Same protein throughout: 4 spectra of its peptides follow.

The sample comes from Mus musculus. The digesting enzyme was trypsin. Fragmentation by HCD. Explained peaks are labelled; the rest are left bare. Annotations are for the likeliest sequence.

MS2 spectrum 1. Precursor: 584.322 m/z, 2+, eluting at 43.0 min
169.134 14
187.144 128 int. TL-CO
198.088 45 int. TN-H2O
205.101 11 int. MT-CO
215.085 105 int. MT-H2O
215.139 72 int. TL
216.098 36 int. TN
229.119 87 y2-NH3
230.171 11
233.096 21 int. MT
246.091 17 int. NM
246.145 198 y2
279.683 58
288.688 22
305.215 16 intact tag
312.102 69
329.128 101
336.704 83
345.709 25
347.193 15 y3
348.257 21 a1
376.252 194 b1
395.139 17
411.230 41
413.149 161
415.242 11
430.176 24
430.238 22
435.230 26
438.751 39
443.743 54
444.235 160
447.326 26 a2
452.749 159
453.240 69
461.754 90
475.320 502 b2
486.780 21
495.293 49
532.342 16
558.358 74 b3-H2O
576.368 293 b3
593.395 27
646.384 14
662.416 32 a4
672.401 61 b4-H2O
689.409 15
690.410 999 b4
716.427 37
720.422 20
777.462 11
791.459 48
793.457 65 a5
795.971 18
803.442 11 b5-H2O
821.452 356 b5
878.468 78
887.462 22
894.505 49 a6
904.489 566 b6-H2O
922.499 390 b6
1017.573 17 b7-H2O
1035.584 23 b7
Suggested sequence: [TMTpro]-AVTNMTLN, 0.99

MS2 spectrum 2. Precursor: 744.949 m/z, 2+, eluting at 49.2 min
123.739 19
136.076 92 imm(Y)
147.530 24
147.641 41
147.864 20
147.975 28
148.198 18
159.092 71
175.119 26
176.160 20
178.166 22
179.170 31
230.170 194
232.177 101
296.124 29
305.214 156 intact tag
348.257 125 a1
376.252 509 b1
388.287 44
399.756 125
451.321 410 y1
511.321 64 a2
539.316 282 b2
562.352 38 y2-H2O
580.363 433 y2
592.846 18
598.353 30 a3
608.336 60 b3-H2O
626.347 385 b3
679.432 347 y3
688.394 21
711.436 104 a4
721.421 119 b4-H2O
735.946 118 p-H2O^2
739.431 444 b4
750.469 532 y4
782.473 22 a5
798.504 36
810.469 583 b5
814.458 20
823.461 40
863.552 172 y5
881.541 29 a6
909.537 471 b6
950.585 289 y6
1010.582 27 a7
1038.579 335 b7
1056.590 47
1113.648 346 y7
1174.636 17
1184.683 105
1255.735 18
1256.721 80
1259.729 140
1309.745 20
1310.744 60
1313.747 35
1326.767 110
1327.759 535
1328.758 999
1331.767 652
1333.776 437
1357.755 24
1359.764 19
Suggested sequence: [TMTpro]-AYSIAVEK[TMTpro], 0.99

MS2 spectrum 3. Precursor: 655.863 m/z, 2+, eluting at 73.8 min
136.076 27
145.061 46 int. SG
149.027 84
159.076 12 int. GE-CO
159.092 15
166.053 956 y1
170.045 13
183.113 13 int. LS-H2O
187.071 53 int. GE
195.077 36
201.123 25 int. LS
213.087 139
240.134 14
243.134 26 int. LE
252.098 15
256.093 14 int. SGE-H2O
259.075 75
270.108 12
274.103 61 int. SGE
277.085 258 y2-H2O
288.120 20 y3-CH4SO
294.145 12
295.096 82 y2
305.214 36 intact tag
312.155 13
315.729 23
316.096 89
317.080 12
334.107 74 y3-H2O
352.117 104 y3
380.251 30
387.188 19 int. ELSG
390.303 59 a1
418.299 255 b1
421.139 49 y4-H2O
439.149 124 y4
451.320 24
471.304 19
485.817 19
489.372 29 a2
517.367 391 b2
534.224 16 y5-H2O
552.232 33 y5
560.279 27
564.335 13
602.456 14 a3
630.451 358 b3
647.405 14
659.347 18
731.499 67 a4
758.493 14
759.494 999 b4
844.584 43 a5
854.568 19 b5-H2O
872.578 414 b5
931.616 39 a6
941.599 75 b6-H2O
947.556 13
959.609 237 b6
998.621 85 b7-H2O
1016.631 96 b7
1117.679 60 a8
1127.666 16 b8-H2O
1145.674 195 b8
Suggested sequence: [TMTpro]-LVLELSGEM[Oxidation], 0.99

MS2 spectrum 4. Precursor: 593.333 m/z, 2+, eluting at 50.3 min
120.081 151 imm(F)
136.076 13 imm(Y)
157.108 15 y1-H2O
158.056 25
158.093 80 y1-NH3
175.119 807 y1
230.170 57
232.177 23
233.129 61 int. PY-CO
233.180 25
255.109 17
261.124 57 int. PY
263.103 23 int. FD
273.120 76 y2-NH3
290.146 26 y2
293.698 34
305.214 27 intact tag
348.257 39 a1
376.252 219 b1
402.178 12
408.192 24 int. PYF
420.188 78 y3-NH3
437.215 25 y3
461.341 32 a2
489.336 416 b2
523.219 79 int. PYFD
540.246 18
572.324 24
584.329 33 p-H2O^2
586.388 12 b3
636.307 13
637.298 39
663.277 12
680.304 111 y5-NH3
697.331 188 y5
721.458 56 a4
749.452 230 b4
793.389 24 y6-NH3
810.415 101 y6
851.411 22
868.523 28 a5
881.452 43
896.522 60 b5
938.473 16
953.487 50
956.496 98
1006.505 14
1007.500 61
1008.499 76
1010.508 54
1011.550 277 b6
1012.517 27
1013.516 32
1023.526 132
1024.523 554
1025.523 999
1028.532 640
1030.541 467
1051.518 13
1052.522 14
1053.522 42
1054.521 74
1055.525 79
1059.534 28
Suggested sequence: [TMTpro]-ALPYFDR, 0.99

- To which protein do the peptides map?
  NADH dehydrogenase [ubiquinone] iron-sulfur protein 2, mitochondrial (Ndufs2, Q91WD5).

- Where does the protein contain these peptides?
  AVTNMTLN (76-83), LVLELSGEM (97-105), ALPYFDR (132-138), AYSIAVEK (150-157).

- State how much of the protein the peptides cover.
  Together they cover 32 out of 463 residues (7%).